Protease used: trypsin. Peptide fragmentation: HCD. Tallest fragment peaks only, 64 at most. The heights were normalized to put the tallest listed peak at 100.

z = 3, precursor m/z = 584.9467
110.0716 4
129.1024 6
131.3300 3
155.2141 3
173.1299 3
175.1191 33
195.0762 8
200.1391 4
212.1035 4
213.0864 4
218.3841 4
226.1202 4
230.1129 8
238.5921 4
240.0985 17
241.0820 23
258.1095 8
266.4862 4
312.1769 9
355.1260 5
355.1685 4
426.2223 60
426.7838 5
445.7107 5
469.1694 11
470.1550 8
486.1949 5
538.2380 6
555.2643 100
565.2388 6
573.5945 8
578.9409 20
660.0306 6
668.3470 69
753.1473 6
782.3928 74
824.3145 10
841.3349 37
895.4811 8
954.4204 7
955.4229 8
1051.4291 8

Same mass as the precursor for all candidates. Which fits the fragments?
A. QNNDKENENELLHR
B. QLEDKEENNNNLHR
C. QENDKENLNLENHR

Answer: C
Per candidate, the matched b and y ions number 2 for A, 2 for B and 8 for C.

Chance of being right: 0.99
Peak identities:
mz,ion
110.0716,imm. H
175.1191,y1
230.1129,a2
240.0985,b2-H2O
241.0820,b2-NH3
258.1095,b2
312.1769,y2
355.1260,b3-NH3
426.2223,y3
469.1694,b4-H2O
470.1550,b4-NH3
538.2380,y4-NH3
555.2643,y4
578.9409,precursor-H2O 3+
668.3470,y5
782.3928,y6
841.3349,b7-NH3
895.4811,y7
954.4204,b8-NH3
955.4229,b8-NH3 isotope